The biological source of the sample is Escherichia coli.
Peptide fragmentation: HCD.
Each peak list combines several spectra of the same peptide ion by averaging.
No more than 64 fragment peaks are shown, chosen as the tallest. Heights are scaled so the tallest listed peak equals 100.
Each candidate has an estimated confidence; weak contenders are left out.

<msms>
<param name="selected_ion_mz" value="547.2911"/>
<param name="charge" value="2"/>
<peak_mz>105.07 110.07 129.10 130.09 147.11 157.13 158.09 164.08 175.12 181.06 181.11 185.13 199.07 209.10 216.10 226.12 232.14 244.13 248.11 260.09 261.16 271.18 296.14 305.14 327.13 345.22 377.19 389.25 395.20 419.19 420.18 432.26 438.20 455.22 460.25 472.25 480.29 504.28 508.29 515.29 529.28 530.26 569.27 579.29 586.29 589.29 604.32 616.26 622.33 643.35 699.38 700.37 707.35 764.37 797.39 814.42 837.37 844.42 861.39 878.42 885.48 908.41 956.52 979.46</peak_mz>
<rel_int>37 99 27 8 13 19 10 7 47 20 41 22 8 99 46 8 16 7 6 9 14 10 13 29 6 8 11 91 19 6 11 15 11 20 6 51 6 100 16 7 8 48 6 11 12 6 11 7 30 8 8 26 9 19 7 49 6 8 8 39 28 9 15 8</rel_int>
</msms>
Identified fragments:
147.11 → y(1)+
261.16 → y(2)+
472.25 → y(4)+
586.29 → y(5)+
699.38 → y(6)+
885.48 → y(8)+
956.52 → y(9)+
209.10 → b(2)+
296.14 → b(3)+
395.20 → b(4)+
508.29 → b(5)+
622.33 → b(6)+
129.10 → y(1)-H2O+
130.09 → y(1)-NH3+
244.13 → y(2)-NH3+
455.22 → y(4)-NH3+
569.27 → y(5)-NH3+
377.19 → b(4)-H2O+
604.32 → b(6)-H2O+
181.11 → a(2)+
480.29 → a(5)+
110.07 → Imm-H
First choice: HASVINPNNK
Confidence: very high, 99%
Calculated monoisotopic mass: 1092.5676 Da; Share of listed intensity explained: 40%; Bonds covered: 8 of 9; Source protein: Cytochrome c-type protein NrfB (nrfB, P0ABL1); Protein positions: 64-73